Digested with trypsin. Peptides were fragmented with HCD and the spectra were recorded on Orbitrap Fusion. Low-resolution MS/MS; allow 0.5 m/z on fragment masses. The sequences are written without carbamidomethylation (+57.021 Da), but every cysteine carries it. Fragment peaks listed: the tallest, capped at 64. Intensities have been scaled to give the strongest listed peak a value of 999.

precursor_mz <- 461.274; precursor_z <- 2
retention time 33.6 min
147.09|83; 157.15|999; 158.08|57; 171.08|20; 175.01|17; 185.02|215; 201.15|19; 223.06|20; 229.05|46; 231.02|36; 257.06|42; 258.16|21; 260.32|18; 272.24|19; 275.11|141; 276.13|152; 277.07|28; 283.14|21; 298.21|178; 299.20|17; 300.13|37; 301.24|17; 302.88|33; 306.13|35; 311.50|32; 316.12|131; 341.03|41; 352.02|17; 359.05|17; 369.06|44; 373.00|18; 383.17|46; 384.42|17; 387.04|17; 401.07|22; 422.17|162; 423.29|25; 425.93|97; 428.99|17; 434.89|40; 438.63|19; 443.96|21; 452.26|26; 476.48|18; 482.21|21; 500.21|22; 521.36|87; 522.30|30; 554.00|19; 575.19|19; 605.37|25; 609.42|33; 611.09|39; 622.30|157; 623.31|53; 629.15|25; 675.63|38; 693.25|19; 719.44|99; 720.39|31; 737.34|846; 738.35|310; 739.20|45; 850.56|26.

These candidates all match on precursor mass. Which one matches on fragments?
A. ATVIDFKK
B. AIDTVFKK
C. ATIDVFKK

Best fit: B
Looking at matched b and y ions, we get 7 for A, 14 for B and 8 for C.

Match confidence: 99%
Explained peaks:
* 147.09 = y1
* 157.15 = a2
* 185.02 = b2
* 257.06 = y2-H2O
* 275.11 = y2
* 300.13 = b3
* 383.17 = b4-H2O
* 401.07 = b4
* 422.17 = y3
* 423.29 = y3 isotope
* 425.93 = y7++
* 452.26 = precursor-H2O++
* 482.21 = b5-H2O
* 500.21 = b5
* 521.36 = y4
* 522.30 = y4 isotope
* 605.37 = y5-NH3
* 622.30 = y5
* 623.31 = y5 isotope
* 737.34 = y6
* 738.35 = y6 isotope
* 850.56 = y7